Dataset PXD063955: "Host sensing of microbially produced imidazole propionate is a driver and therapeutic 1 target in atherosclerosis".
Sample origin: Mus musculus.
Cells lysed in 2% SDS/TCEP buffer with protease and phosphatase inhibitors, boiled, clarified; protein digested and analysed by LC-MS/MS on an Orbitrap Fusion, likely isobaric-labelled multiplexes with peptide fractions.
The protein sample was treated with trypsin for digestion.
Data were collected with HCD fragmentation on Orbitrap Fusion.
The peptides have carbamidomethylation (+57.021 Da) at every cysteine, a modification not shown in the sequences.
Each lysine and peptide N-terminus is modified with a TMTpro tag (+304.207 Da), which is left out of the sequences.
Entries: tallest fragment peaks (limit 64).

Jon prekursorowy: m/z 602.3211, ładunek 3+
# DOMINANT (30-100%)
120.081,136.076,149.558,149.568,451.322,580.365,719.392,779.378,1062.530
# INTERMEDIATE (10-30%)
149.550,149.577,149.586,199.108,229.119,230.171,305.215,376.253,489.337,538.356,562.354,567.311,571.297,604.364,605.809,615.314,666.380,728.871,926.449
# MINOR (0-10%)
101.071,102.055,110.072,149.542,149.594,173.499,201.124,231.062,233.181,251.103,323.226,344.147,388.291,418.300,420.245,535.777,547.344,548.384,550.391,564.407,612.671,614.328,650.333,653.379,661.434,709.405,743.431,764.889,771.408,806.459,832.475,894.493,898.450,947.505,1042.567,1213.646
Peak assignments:
451.322: y1 +K
580.365: y2 +E
743.431: y3 +Y
376.253: b1 +A
489.337: b2 +L
604.364: b3 +D
719.392: b4 +D
832.475: b5 +L
947.505: b6 +D
1062.530: b7 +D
562.354: y2-H2O
201.124: int LD-CO
229.119: int LD
231.062: int DD
344.147: int LDD
102.055: immonium E
136.076: immonium Y
305.215: whole tag
Best candidate: ALDDLDDYEK
Confidence: confident
Mods: only the fixed ones
Precursor mass error: +1.5 ppm
Bond coverage: 9 of 9
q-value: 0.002
Measured neutral mass: 1803.941 Da
Specificity: one end was not made by the enzyme
Order not shown by the fragments: none